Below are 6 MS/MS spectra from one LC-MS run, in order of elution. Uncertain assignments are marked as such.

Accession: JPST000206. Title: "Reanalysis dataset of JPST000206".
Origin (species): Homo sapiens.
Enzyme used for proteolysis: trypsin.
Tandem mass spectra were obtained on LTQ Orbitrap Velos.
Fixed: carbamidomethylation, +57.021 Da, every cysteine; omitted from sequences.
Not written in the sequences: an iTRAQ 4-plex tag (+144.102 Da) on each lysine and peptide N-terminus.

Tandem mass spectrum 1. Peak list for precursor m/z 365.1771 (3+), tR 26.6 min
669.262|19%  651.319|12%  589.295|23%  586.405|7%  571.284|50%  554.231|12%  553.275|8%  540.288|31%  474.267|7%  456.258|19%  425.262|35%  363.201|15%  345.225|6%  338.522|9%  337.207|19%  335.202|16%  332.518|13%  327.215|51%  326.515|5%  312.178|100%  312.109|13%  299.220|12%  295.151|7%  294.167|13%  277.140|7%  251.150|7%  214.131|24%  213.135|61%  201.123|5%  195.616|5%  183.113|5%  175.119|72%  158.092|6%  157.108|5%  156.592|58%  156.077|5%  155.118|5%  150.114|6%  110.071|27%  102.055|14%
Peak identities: 175.119 [y1 +R]; 312.178 [y2 +H]; 156.592 [y2(2+)]; 425.262 [y3 +L]; 213.135 [y3(2+)]; 540.288 [y4 +D]; 312.109 [b1 +S[Phospho]]; 554.231 [b3 +IE]; 669.262 [b4 +D]; 157.108 [y1-18]; 158.092 [y1-17]; 294.167 [y2-18]; 295.151 [y2-17]; 651.319 [y5-18]; 327.215 [b2-98]; 456.258 [b3-98]; 571.284 [b4-98]; 332.518 [p-98(3+)]; 251.150 [internal-LH]; 102.055 [imm E]; 110.071 [imm H]
Peptide: S[Phospho]IEDLHR (medium) or S[Phospho]LEDIHR (very low)

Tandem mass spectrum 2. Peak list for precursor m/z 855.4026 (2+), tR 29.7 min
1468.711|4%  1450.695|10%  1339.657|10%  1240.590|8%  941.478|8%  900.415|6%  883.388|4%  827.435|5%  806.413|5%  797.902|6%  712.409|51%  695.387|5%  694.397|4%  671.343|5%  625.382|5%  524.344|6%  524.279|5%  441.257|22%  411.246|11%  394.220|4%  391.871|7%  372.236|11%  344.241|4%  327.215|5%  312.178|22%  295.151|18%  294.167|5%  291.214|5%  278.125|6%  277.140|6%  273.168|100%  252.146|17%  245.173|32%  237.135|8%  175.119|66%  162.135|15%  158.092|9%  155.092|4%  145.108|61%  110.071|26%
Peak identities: 175.119 [y1 +R]; 312.178 [y2 +H]; 411.246 [y3 +V]; 625.382 [y5 +TL]; 712.409 [y6 +S]; 827.435 [y7 +D]; 941.478 [y8 +N]; 273.168 [b1 +Q]; 372.236 [b2 +V]; 158.092 [y1-17]; 294.167 [y2-18]; 295.151 [y2-17]; 394.220 [y3-17]; 694.397 [y6-18]; 695.387 [y6-17]; 1240.590 [y11-98]; 1339.657 [y12-98]; 441.257 [b3-98]; 671.343 [b5-98]; 900.415 [b7-98]; 245.173 [a1]; 344.241 [a2]; 806.413 [p-98(2+)]; 237.135 [internal-VH]; 110.071 [imm H]; 145.108 [tag ion]
Peptide: QVS[Phospho]TENDSTLVHR (fairly high) or QVST[Phospho]ENDSTLVHR (very low)
Organism: Homo sapiens

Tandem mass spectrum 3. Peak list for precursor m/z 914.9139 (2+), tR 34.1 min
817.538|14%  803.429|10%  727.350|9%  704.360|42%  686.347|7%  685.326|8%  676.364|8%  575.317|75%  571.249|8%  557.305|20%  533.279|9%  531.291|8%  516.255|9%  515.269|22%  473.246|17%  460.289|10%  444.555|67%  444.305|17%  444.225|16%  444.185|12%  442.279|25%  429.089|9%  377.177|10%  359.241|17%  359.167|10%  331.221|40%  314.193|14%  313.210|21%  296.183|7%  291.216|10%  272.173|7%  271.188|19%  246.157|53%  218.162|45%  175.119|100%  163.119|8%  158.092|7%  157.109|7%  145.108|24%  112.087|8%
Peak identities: 175.119 [y1 +R]; 331.221 [y2 +R]; 533.279 [y4 +SD]; 246.157 [b1 +T]; 359.241 [b2 +L]; 460.289 [b3 +T]; 575.317 [b4 +D]; 704.360 [b5 +E]; 803.429 [b6 +V]; 157.109 [y1-18]; 158.092 [y1-17]; 313.210 [y2-18]; 314.193 [y2-17]; 515.269 [y4-18]; 516.255 [y4-17]; 727.350 [y6-18]; 442.279 [b3-18]; 557.305 [b4-18]; 686.347 [b5-18]; 218.162 [a1]; 676.364 [a5]; 359.167 [internal-SDR]; 571.249 [internal-PDSDR]; 112.087 [imm R-17]; 145.108 [tag ion]
Peptide: TLTDEVNS[Phospho]PDSDRR (medium) or TLTDEVNSPDS[Phospho]DRR (very low)
Organism: Homo sapiens

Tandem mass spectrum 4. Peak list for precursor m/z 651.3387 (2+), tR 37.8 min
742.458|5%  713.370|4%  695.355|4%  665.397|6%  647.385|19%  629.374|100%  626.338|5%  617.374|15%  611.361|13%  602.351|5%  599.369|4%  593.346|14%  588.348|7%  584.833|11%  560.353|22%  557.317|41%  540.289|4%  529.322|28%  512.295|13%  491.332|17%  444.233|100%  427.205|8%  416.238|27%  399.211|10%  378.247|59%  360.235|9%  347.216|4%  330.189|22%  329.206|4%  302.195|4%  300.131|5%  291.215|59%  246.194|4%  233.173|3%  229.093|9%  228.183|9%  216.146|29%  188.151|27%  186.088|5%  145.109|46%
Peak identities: 291.215 [y1 +K]; 378.247 [y2 +S]; 491.332 [y3 +L]; 216.146 [b1 +A]; 330.189 [b2 +N]; 444.233 [b3 +N]; 557.317 [b4 +L]; 360.235 [y2-18]; 560.353 [y4-98]; 647.385 [y5-98]; 427.205 [b3-17]; 540.289 [b4-17]; 626.338 [b5-18]; 713.370 [b6-98]; 188.151 [a1]; 302.195 [a2]; 416.238 [a3]; 529.322 [a4]; 602.351 [p-98(2+)]; 229.093 [internal-NN]; 145.109 [tag ion]
Peptide: ANNLSS[Phospho]LSK (fairly high) or ANNLS[Phospho]SLSK (very low)
Organism: Homo sapiens

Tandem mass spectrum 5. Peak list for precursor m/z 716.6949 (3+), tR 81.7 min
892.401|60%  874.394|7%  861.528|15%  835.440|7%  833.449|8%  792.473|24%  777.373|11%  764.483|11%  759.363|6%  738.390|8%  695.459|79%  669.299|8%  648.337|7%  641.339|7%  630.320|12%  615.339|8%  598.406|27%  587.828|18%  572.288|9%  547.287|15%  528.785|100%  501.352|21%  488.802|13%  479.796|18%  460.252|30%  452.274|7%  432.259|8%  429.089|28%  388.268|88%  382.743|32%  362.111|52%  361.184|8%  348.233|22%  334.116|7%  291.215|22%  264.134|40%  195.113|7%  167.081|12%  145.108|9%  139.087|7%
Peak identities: 291.215 [y1 +K]; 388.268 [y2 +P]; 501.352 [y3 +L]; 598.406 [y4 +P]; 695.459 [y5 +P]; 348.233 [y5(2+)]; 528.785 [y8(2+) +PPS[Phospho]]; 361.184 [b2 +ES]; 460.252 [b3 +V]; 547.287 [b4 +S]; 648.337 [b5 +T]; 777.373 [b6 +E]; 892.401 [b7 +D]; 764.483 [y6-98]; 382.743 [y6-98(2+)]; 861.528 [y7-98]; 479.796 [y8-98(2+)]; 630.320 [b5-18]; 759.363 [b6-18]; 874.394 [b7-18]; 432.259 [a3]; 195.113 [internal-PP]; 362.111 [internal-PPS[Phospho]]; 669.299 [internal-PPS[Phospho]PPL]; 145.108 [tag ion]
Peptide: ESVSTEDLSPPS[Phospho]PPLPK (fairly high)
Organism: Homo sapiens

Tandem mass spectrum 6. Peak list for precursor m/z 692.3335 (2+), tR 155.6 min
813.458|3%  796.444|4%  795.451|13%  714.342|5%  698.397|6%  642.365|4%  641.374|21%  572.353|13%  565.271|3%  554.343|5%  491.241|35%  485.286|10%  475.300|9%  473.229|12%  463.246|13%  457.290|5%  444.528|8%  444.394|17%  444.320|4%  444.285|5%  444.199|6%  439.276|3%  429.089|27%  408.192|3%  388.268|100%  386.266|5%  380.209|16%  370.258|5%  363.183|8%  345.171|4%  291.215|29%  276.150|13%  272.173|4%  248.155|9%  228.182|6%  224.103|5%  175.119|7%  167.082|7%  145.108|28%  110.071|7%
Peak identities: 291.215 [y1 +K]; 388.268 [y2 +P]; 475.300 [y3 +S]; 572.353 [y4 +P]; 276.150 [b1 +M]; 363.183 [b2 +S]; 491.241 [b3 +Q]; 370.258 [y2-18]; 457.290 [y3-18]; 554.343 [y4-18]; 641.374 [y5-98]; 698.397 [y6-98]; 795.451 [y7-98]; 345.171 [b2-18]; 473.229 [b3-18]; 714.342 [b6-98]; 248.155 [a1]; 463.246 [a3]; 145.108 [tag ion]; 796.444 [y7-98 isotope]
Peptide: MSQPGS[Phospho]PSPK (fairly high)
Organism: Homo sapiens